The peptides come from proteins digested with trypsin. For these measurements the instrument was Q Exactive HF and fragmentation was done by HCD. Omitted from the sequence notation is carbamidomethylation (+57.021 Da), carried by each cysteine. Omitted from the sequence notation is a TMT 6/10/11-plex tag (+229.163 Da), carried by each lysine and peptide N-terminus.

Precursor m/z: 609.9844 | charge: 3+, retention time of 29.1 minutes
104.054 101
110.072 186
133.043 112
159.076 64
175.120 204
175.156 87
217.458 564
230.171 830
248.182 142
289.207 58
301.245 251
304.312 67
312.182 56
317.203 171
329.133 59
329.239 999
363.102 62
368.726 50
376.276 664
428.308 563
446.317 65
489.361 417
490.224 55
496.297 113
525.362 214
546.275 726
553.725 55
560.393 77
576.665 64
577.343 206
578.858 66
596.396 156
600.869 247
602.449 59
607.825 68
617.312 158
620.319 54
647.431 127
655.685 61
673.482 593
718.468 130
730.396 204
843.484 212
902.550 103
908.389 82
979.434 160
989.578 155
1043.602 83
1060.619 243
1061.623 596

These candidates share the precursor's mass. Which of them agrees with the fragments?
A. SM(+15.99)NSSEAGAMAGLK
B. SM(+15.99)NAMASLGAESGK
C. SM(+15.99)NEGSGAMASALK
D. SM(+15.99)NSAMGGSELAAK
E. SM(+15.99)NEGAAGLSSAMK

The answer is C, SM(+15.99)NEGSGAMASALK.

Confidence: secure, 99%
Marked peaks:
- 104.054: imm. M
- 230.171: intact tag
- 289.207: a1
- 317.203: b1
- 376.276: y1
- 489.361: y2
- 560.393: y3
- 647.431: y4
- 718.468: y5
- 979.434: b8